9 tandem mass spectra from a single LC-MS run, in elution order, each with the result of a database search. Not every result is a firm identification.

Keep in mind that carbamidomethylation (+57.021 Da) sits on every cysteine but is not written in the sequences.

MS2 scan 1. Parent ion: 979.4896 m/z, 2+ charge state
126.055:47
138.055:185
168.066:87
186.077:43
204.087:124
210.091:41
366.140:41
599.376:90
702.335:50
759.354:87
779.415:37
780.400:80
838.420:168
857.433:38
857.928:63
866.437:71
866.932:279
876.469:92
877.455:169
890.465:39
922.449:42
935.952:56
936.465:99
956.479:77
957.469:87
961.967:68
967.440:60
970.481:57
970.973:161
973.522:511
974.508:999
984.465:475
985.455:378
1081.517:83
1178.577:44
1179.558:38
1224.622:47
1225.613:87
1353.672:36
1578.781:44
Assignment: PQGPPQQGGHPPPPQ(+0.98)GRPQ
Match confidence: 0.70
Next best: PQGPPQQGGHPPPPQGRPQ(+0.98) (confidence 0.25)
Localization is not certain.
Assignments, taking the likeliest candidate:
780.400	y7
838.420	y16++
857.928	b17++
866.932	y17++
877.455	y8
922.449	y18-NH3++
967.440	b10-NH3
970.481	parent-H2O++
970.973	parent-NH3++
974.508	y9
984.465	b10
1081.517	b11
1178.577	b12
1225.613	y12
1353.672	y13
1578.781	y15

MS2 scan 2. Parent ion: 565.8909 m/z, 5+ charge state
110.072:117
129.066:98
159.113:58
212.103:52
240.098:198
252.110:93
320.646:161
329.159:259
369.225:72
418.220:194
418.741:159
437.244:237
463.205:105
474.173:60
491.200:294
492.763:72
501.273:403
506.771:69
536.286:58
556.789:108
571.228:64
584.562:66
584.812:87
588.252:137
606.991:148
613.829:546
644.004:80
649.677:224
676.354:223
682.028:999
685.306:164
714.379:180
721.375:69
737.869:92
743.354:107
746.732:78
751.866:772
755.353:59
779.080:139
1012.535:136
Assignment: (-17.03)-QQGGHPPPPQGRPQGPPQQGGHPRPPR
Match confidence: 0.90
Assignments:
110.072	imm. H
212.103	a2
240.098	b2
252.110	internal-GGH
369.225	y3
437.244	y8++
463.205	a5
474.173	b5-NH3
491.200	b5
492.763	y9-NH3++
501.273	y9++
556.789	y10-NH3++
571.228	b6-NH3
588.252	b6
606.991	y17+++
613.829	y11++
649.677	y18+++
682.028	y19+++
685.306	b7
714.379	y20+++
743.354	b15-NH3++
746.732	y21+++
751.866	b15++
779.080	y22+++

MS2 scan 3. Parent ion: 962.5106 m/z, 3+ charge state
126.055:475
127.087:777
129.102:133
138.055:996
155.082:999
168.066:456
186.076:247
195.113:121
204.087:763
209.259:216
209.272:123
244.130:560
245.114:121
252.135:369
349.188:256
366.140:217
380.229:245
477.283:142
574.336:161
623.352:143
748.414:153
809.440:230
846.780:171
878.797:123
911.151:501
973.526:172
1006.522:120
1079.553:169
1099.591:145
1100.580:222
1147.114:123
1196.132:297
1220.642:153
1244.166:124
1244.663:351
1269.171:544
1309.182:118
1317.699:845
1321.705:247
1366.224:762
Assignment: GPPPPGQPKN(+0.98)GGQPPPGQPKGPPPPPGQPK
Match confidence: 0.45
Next best: GPPPPGQ(+0.98)PKNGGQPPPGQPKGPPPPPGQPK (confidence 0.05); GPPPPGQPKNGGQPPPGQ(+0.98)PKGPPPPPGQPK (confidence 0.05); anything else (confidence 0.45)
Localization is not certain.
Assignments, taking the likeliest candidate:
127.087	a2
129.102	y1-H2O
155.082	b2
252.135	b3
349.188	b4
380.229	internal-PKGP
477.283	internal-PKGPP
574.336	internal-PKGPPP
623.352	y6
878.797	y27+++
911.151	y28+++
1220.642	y25++
1269.171	y26++
1309.182	y27-NH3++
1317.699	y27++
1366.224	y28++

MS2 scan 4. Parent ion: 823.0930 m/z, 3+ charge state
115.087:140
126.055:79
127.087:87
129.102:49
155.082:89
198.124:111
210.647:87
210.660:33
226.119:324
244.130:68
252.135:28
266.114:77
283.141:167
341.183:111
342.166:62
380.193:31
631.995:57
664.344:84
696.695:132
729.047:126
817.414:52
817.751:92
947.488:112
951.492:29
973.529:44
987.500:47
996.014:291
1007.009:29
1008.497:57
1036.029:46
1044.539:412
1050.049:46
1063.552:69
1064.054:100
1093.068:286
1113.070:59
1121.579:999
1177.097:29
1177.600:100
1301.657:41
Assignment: PQGPPPPPQGGRPPRPAQ(+0.98)GQQPPQ
Match confidence: 0.30
Next best: PQGPPPPPQGGRPPRPAQGQQ(+0.98)PPQ (confidence 0.25); PQGPPPPPQGGRPPRPAQGQ(+0.98)QPPQ (confidence 0.25); anything else (confidence 0.20)
Localization is not certain.
Assignments, taking the likeliest candidate:
127.087	internal-GP-CO
155.082	internal-GP
198.124	a2
226.119	b2
244.130	y2
252.135	internal-GPP
266.114	b3-NH3
283.141	b3
341.183	y3
380.193	b4
729.047	y21+++
817.414	parent-NH3+++
817.751	parent-NH3+++ iso1
947.488	y18++
987.500	y19-NH3++
996.014	y19++
1036.029	y20-NH3++
1044.539	y20++
1064.054	b21++
1093.068	y21++
1113.070	y22-NH3++
1121.579	y22++
1177.097	y23-NH3++
1301.657	y12

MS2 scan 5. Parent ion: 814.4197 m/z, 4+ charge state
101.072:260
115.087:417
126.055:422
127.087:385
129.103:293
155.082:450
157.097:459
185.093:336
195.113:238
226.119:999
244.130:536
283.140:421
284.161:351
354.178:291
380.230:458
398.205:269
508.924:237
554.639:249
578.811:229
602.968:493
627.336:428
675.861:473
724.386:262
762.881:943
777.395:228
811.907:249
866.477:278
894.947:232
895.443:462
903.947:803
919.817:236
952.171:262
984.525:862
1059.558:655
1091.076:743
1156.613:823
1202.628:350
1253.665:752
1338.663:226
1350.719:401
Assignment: SPPGKPQGPPPQGGNQPQGPPPPPGKPQGPPPQG at M+1
Match confidence: 0.90
Assignments:
101.072	imm. Q
127.087	internal-PG-CO
155.082	internal-PG
157.097	a2
185.093	b2
195.113	internal-PP
226.119	internal-PQ
283.140	y3-H2O
354.178	internal-QPQ
380.230	internal-PPGK
398.205	y4
578.811	y12++
627.336	y13++
675.861	y14++
724.386	y15++
762.881	b16++
777.395	y8
894.947	b19-H2O++
895.443	b19-NH3++
903.947	b19++
1059.558	y11
1156.613	y12
1253.665	y13
1350.719	y14

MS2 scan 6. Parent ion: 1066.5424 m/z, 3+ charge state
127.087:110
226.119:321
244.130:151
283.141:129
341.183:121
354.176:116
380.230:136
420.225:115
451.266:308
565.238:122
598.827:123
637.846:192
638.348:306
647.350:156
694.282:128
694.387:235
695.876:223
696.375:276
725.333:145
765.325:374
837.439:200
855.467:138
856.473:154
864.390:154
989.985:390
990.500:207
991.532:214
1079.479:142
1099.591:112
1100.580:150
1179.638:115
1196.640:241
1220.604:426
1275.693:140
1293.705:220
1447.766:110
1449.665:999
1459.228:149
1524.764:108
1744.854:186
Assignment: SPPGKPQGPPPQGGNQPQ(+0.98)GPPPPPGKPQGPPPQ
Match confidence: 0.85
Next best: anything else (confidence 0.15)
Assignments:
226.119	y2-H2O
244.130	y2
283.141	internal-PQG
341.183	y3
380.230	internal-PPGK
420.225	y4-H2O
598.827	y12++
647.350	y13++
695.876	y14++
696.375	y14++ iso1
837.439	y17++
1099.591	y11
1196.640	y12
1293.705	y13
1447.766	y15
1524.764	b16

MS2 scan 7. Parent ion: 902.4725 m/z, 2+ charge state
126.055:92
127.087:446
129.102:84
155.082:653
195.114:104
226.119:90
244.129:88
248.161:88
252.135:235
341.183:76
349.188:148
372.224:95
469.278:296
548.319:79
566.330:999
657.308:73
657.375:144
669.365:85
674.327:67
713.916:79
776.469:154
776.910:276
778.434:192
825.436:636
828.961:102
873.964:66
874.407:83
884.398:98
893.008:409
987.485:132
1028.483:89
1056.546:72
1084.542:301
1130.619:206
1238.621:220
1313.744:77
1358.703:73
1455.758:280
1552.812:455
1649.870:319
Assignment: GPPPPGGNPQQ(+0.98)PLPPPAGK
Match confidence: 0.50
Next best: GPPPPGGNPQ(+0.98)QPLPPPAGK (confidence 0.45)
Localization is not certain.
Assignments, taking the likeliest candidate:
127.087	a2
129.102	y1-H2O
155.082	b2
195.114	internal-PP
226.119	internal-PQ
252.135	b3
349.188	b4
372.224	y4
469.278	y5
566.330	y6
674.327	b8
776.469	y8
776.910	y16++
825.436	y17++
873.964	y18++
1028.483	b11
1130.619	y11
1238.621	b13
1358.703	y14
1455.758	y15
1552.812	y16
1649.870	y17

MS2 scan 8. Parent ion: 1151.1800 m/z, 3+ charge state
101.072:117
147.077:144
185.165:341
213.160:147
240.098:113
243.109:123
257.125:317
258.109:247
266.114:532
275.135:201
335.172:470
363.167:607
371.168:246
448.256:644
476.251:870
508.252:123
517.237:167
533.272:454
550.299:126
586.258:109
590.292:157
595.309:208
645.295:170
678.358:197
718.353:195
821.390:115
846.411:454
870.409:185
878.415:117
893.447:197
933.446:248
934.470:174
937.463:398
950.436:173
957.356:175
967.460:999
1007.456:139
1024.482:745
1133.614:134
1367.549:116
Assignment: (-17.03)-QGPPLGGQQSQPSAGDGNQDDGPQQGPPQQGGQQQ
Match confidence: 0.90
Assignments:
101.072	imm. Q
147.077	y1
243.109	internal-NQ
257.125	y2-H2O
258.109	y2-NH3
266.114	b3
275.135	y2
335.172	a4
363.167	b4
371.168	internal-GGQQ
448.256	a5
476.251	b5
508.252	internal-PQQGP
517.237	y5
533.272	b6
550.299	internal-PPLGGQ
590.292	b7
645.295	y6
718.353	b8
846.411	b9
870.409	y8
933.446	b10
950.436	y9-NH3
967.460	y9
1007.456	y10-NH3
1024.482	y10

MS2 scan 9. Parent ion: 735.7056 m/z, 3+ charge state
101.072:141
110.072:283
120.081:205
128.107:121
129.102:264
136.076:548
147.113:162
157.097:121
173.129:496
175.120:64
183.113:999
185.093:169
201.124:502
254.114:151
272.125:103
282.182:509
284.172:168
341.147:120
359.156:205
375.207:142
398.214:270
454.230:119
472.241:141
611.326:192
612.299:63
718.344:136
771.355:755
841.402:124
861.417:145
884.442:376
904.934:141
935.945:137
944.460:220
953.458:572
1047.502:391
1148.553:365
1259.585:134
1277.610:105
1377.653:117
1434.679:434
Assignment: VTVPSSSLGTQTYICNVNHK
Match confidence: 0.99
Assignments:
101.072	imm. Q
110.072	imm. H
129.102	y1-H2O
136.076	imm. Y
147.113	y1
157.097	internal-PS-CO
173.129	a2
183.113	b2-H2O
185.093	internal-PS
201.124	b2
254.114	internal-PSS-H2O
272.125	internal-PSS
282.182	b3-H2O
284.172	y2
359.156	internal-PSSS
398.214	y3
472.241	internal-PSSSL
611.326	y5
771.355	y6
861.417	y15++
884.442	y7
904.934	y16++
944.460	y17-H2O++
953.458	y17++
1047.502	y8
1148.553	y9
1259.585	y10-NH3
1377.653	y11
1434.679	y12

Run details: Sample species: Homo sapiens. Sample conditions: material: stimulated saliva; extract: LysC and trypsin digest; method: nano-LC C18 reversed phase, Q Exactive HF, top12 DDA HCD. Fragment ions were generated by HCD.